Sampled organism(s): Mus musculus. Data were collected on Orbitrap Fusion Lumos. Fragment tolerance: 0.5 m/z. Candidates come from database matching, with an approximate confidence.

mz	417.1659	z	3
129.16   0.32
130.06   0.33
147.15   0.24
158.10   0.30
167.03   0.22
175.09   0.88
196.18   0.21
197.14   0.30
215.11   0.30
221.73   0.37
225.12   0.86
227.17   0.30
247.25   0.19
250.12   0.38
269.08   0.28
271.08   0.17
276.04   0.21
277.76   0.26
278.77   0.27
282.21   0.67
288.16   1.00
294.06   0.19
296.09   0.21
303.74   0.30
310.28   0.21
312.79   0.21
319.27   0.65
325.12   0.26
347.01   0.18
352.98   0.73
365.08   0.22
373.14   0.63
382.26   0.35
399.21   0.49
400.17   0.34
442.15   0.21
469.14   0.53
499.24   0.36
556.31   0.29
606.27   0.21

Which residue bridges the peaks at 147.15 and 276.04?
The match is glutamate (E): gap 128.89, residue mass 129.04.

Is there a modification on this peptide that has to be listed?
Yes, namely phosphorylation on S10.

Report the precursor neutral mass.
1248.476 Da; that is (m/z − 1.00728) times 3.

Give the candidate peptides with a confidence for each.
SHGAEGGGGS[+79.9663]PEK
Confidence: very high, 99%

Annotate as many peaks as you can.
129.16	y1-H2O
147.15	y1
197.14	a2
225.12	b2
276.04	y2
278.77	y6-H3PO4++
282.21	b3
325.12	a4
352.98	b4
373.14	y3
442.15	y4-H3PO4
499.24	y5-H3PO4
556.31	y6-H3PO4

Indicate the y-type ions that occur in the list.
y1, y2 and y3.

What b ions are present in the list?
b2, b3 and b4.

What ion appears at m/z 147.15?
That's y1 at m/z 147.15, in other words the last residue (K), charge 1+.